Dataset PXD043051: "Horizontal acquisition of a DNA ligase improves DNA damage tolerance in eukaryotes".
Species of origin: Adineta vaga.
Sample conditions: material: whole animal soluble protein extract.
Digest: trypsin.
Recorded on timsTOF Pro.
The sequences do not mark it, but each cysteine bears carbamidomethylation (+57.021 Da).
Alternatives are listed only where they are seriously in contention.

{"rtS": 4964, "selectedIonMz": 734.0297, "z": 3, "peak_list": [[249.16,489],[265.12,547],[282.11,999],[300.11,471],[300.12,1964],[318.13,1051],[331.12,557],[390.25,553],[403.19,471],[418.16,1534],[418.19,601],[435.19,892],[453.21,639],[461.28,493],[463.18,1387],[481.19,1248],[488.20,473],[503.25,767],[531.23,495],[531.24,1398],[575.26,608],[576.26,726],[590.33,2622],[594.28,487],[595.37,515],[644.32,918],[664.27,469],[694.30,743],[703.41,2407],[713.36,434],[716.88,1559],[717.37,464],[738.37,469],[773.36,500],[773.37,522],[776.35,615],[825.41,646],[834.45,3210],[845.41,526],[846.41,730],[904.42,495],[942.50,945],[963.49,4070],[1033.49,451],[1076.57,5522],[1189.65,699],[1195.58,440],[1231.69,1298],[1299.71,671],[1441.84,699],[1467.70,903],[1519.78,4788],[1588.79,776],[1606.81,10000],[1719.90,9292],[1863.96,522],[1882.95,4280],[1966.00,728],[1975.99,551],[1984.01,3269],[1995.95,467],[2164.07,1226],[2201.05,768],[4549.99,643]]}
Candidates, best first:
1) DTTYLSSDQIIEMIEASKR [very strong, 99%]
Modified residues: none
Matched intensity: 72%
Backbone bonds with an ion: 14 of 18
Precursor neutral mass: 2199.067 Da
Assignments: {"1606.81": "y14", "1719.90": "y15", "1076.57": "y9", "1519.78": "y13", "1882.95": "y16", "963.49": "y8", "1984.01": "y17", "834.45": "y7", "590.33": "y5", "703.41": "y6", "300.12": "b3-H2O", "716.88": "y12(2+)", "418.16": "int SSDQ", "463.18": "b4-H2O", "481.19": "b4", "318.13": "b3", "1588.79": "y14-H2O", "1966.00": "y17-H2O", "576.26": "b5-H2O", "1189.65": "y10", "1299.71": "y11-H2O", "331.12": "int SDQ", "390.25": "y3", "265.12": "int TY", "461.28": "y4", "594.28": "b5"}